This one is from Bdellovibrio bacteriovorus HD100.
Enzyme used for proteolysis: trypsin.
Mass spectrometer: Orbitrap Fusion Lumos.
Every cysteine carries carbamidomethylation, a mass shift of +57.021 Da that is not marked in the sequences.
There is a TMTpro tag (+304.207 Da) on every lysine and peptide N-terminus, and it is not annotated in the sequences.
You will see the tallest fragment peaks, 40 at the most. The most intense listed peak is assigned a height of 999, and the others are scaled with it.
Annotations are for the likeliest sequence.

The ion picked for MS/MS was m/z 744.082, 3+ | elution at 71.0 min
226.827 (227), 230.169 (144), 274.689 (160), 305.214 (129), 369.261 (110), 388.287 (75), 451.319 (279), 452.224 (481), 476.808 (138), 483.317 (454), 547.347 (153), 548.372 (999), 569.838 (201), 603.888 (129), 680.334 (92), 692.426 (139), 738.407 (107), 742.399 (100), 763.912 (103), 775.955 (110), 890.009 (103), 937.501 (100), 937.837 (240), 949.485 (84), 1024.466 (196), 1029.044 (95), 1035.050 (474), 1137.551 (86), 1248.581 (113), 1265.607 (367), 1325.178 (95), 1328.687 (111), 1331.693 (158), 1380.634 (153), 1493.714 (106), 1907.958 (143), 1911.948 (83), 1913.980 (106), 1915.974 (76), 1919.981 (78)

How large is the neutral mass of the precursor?
Subtract 1.00728 from the m/z and multiply the result by 3: 2229.224 Da.

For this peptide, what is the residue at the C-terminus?
Arginine (R).

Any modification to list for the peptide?
Modifications to report: none.

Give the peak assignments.
452.224 -> y3+ +NYR, 680.334 -> y5+ +LD, 1024.466 -> y8+ +SQE, 1137.551 -> y9+ +L, 1265.607 -> y10+ +Q, 1380.634 -> y11+ +D, 1493.714 -> y12+ +I, 369.261 -> b1++ +K, 483.317 -> b3++ +ID, 547.347 -> b4++ +Q, 603.888 -> b5++ +L, 775.955 -> b8++ +SQE, 890.009 -> b10++ +LD, 1248.581 -> y10-NH3+, 738.407 -> parent-NH3+++, 305.214 -> cleaved tag

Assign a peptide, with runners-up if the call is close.
KIDQLSQELDNYR [0.99]

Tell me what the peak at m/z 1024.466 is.
The signal at m/z 1024.466 is annotated y8+: the last 8 residues (SQELDNYR), charge 1+.

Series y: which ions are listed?
y3, y5, y8, y9, y10, y11 and y12.

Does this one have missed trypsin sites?
1, on the C-terminal side of K1.